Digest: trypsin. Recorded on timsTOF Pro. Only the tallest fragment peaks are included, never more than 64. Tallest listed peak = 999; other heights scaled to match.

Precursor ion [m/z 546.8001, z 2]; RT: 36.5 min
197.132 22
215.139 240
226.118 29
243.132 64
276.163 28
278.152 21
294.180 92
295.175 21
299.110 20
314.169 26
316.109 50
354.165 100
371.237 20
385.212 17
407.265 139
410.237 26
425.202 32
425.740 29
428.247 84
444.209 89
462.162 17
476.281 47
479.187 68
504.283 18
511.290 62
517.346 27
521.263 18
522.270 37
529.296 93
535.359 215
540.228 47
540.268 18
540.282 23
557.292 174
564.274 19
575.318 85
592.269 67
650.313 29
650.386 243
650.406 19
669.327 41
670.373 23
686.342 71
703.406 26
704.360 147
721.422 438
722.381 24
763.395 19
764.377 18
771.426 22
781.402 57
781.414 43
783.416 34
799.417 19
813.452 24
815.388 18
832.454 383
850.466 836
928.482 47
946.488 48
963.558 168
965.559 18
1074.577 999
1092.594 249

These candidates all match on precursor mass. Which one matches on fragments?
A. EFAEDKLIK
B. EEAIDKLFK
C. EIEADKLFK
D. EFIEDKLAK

Candidate C.

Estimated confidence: 99%
Fragment assignments: a2+ (215.139) | b2+ (243.132) | y2+ (294.180) | internal IEA (314.169) | b3-H2O+ (354.165) | y3+ (407.265) | b4-H2O+ (425.202) | y7++ (425.740) | internal ADKL (428.247) | internal EADK (444.209) | internal DKLF (504.283) | y4-H2O+ (517.346) | y4+ (535.359) | b5-H2O+ (540.228) | y5+ (650.386) | b6+ (686.342) | y6-H2O+ (703.406) | y6+ (721.422) | a7+ (771.426) | b7-H2O+ (781.414) | b7+ (799.417) | y7-H2O+ (832.454) | y7+ (850.466) | b8-H2O+ (928.482) | b8+ (946.488) | y8+ (963.558) | precursor+ (1092.594)